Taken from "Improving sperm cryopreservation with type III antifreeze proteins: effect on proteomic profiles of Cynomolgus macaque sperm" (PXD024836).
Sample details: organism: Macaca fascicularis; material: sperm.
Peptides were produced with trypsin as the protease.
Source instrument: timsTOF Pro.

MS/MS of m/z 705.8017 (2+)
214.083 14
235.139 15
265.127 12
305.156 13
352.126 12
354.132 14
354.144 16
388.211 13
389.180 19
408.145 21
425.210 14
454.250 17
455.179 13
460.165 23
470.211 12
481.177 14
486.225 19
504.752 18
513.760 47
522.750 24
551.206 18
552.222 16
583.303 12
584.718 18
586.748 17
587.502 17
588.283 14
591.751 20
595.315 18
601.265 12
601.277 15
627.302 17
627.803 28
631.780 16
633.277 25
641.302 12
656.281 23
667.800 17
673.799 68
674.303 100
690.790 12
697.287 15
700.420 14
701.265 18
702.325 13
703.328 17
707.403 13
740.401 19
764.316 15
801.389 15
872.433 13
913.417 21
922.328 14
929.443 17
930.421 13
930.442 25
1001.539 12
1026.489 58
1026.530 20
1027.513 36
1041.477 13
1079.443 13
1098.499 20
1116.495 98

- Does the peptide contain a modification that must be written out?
  Yes, specifically oxidation on M2.

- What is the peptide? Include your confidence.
  FM[+15.9949]GEDLNFHER 0.98

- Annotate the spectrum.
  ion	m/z
y4	588.283
y5	702.325
y7	930.442
y9	1116.495
b3	352.126
b4	481.177
y7-NH3	913.417
y8-H2O	1041.477
y9-H2O	1098.499
prec-CH4SO++	673.799
prec-NH3++	697.287
prec-CH4SO++ iso1	674.303

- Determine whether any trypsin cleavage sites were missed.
  None.

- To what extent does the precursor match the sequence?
  From the calculated m/z, 705.8090, an error of -10.3 ppm follows.